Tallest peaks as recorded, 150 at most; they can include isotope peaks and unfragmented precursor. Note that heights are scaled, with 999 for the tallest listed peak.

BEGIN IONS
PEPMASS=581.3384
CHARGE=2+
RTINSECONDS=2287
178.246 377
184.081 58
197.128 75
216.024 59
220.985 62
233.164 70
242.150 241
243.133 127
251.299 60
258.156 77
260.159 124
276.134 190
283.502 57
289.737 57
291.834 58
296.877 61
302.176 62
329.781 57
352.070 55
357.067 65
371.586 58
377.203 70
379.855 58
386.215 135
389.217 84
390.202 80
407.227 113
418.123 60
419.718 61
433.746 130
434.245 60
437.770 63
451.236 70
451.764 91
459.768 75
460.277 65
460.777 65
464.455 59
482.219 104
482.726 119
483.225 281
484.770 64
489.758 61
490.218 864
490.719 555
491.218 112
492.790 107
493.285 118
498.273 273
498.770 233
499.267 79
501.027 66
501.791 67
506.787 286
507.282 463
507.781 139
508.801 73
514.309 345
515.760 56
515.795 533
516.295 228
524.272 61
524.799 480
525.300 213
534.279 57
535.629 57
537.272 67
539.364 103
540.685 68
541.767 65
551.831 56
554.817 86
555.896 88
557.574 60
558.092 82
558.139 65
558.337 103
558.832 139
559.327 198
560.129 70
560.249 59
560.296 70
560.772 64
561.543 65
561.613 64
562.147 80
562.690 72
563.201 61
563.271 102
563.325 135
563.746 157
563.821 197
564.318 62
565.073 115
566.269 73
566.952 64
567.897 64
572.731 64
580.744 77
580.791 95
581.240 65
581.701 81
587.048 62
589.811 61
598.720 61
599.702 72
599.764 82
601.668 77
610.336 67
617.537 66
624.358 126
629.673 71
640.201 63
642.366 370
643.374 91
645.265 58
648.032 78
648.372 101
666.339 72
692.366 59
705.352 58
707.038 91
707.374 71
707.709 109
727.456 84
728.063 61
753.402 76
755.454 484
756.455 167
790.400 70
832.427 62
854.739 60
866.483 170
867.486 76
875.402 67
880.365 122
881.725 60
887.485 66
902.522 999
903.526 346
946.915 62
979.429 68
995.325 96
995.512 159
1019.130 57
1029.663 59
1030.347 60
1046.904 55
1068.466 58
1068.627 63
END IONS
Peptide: TRQKQLFQL (confidence 0.99)
Mods: none
Formula: C52H88N16O14
Monoisotopic mass: 1160.6666 Da
Bonds covered: 7 of 8
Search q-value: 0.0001
From protein: Mortality factor 4-like protein 2 (MORF4L2, Q15014)
Location: 141-149
Residues whose order the peaks leave open: T1-R2
Identified fragments: 242.150: y2-H2O | 243.133: y2-NH3 | 258.156: b2 | 260.159: y2 | 386.215: b3 | 389.217: y3-H2O | 390.202: y3-NH3 | 407.227: y3 | 451.764: b7^2 | 506.787: b8-H2O^2 | 507.282: b8-NH3^2 | 507.781: b8-NH3^2 M+1 | 514.309: b4 | 515.795: b8^2 | 516.295: b8^2 M+1 | 624.358: b5-H2O | 642.366: b5 | 643.374: b5 M+1 | 648.372: y5 | 727.456: a6 | 755.454: b6 | 756.455: b6 M+1 | 902.522: b7 | 903.526: b7 M+1

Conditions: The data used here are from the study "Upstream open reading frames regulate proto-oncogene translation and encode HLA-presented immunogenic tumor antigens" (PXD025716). Sample species: Homo sapiens. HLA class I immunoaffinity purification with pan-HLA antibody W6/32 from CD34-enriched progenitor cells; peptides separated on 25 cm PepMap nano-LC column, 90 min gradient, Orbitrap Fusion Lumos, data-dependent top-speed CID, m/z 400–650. Recorded for this sample: material: CD34-enriched hematopoietic progenitor cells from mobilized blood; clinical group: benign (no hematological malignancy); extract: HLA class I peptides (W6/32 immunoaffinity); method: nano-LC-MS/MS, Orbitrap Fusion Lumos, CID, positive. A protease was not used on the sample before the peptides were measured. Fragmented using CID.